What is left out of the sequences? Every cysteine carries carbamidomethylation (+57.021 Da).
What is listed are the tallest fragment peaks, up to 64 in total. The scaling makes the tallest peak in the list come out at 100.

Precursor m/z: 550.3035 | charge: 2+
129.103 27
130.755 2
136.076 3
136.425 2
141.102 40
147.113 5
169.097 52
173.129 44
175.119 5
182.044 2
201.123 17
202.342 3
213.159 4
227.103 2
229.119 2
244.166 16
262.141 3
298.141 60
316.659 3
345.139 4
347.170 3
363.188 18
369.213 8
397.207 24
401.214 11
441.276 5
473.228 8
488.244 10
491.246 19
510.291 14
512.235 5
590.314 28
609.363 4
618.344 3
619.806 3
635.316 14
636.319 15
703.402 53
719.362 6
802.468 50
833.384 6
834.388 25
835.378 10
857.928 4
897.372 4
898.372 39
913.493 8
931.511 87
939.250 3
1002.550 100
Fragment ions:
mz,ion
147.11,y1+ +K
262.14,y2+ +D
363.19,y3+ +T
491.25,y4+ +Q
590.31,y5+ +V
703.40,y6+ +L
802.47,y7+ +V
931.51,y8+ +E
1002.55,y9+ +A
169.10,b2+ +PA
298.14,b3+ +E
397.21,b4+ +V
510.29,b5+ +L
609.36,b6+ +V
129.10,y1-H2O+
913.49,y8-H2O+
141.10,a2+
369.21,a4+
201.12,int. EV-CO
213.16,int. VL
229.12,int. EV
345.14,int. QTD
Likeliest peptide: PAEVLVQTDK
Confidence: 99%
Modifications: none
Calculated monoisotopic mass: 1098.5921 Da
Share of listed intensity explained: 71%
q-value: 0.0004

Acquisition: Species listed for the study: Spodoptera frugiperda and Trichoplusia ni. Sample details: strain: High Five; material: cells; extract: tryptic peptides, high pH reversed-phase prefractionated; method: MaxQuant Andromeda peak list, HCD FTMS. The sample was digested using trypsin. Charge deconvolution was applied to those fragments whose charge was readable.